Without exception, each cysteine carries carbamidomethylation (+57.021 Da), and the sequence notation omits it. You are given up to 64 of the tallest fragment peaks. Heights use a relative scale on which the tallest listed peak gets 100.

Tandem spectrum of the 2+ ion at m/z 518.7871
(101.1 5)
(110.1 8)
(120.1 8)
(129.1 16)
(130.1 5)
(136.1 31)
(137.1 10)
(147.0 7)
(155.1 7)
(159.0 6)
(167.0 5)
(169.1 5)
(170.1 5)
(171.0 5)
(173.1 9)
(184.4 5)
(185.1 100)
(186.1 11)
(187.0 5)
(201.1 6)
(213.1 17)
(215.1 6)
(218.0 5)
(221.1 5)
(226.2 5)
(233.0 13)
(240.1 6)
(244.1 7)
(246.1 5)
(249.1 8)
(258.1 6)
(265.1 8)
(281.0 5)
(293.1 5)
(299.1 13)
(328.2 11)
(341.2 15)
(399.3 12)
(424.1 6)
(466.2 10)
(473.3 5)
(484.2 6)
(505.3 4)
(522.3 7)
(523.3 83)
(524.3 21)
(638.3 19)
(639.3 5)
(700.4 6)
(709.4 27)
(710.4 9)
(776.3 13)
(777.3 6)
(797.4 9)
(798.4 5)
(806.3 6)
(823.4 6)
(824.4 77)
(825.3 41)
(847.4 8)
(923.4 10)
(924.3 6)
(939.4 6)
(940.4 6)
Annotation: y(1)-H2O 167.0; y(1) or a(2) 185.1; b(2) 213.1; b(3) 328.2; b(4) 399.3; y(4) 466.2; y(5)-H2O 505.3; y(5) 523.3; y(5) isotope 524.3; y(6) 638.3; y(6) isotope 639.3; y(7) 709.4; y(7) isotope 710.4; y(8)-H2O 806.3; y(8) 824.4; y(8) isotope 825.3; y(9) 923.4; y(9) isotope 924.3
Possible sequences:
#1 LVDADGPLAR(+10.01): very strong
PTMs: a heavy SILAC label on R10
Formula: C38[13C]6H75N9[15N]4O15
Mass error: +0.8 ppm
Matched intensity: 57%
Bonds covered: 6 of 9
Source protein: Disintegrin and metalloproteinase domain-containing protein 10 (ADAM10, O14672)
Position in protein: 647-656
Order taken from the database: P7-R10

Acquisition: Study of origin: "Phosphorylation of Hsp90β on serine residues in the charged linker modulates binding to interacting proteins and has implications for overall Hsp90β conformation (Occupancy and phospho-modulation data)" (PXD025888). The sample material stems from Homo sapiens. Spectra were acquired on Orbitrap Fusion. Fragment tolerance: 0.5 m/z.